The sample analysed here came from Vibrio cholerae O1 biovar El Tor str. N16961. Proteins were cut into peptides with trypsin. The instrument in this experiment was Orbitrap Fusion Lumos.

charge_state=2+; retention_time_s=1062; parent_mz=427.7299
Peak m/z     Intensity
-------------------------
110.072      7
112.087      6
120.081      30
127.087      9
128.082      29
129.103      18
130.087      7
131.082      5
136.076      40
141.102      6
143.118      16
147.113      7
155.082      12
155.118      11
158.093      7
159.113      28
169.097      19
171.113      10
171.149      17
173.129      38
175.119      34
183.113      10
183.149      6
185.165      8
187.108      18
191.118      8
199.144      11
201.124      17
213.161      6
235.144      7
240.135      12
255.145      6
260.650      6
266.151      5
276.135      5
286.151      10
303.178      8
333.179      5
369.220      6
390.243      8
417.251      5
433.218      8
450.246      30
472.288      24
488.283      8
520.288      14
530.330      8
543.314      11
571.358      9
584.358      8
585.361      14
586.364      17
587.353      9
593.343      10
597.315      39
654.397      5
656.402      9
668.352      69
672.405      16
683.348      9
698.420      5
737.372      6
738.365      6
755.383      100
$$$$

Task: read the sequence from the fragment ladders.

Precursor m/z = 427.7299, charge = 2+, neutral mass = 853.445 Da.

From a start of water plus a proton (19.018), the y ions read from the C-terminal end:
y1 175.119: +156.101 = R
y2 303.178: +128.059 = Q
y3 450.246: +147.068 = F
y4 597.315: +147.069 = F
y5 668.352: +71.037 = A
y6 755.383: +87.031 = S
The whole peptide (MH+) lies 99.07 above the last y ion, matching V

Match = VSAFFQR, mass (calc.) = 853.445 Da.

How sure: near certain
Fragment assignments: [(112.087, "imm R-NH3"), (120.081, "imm F"), (158.093, "y1-NH3"), (159.113, "a2"), (169.097, "b2-H2O"), (175.119, "y1"), (187.108, "b2"), (240.135, "b3-H2O"), (276.135, "int. FQ"), (286.151, "y2-NH3"), (303.178, "y2"), (433.218, "y3-NH3"), (450.246, "y3"), (597.315, "y4"), (668.352, "y5"), (737.372, "y6-H2O"), (755.383, "y6")]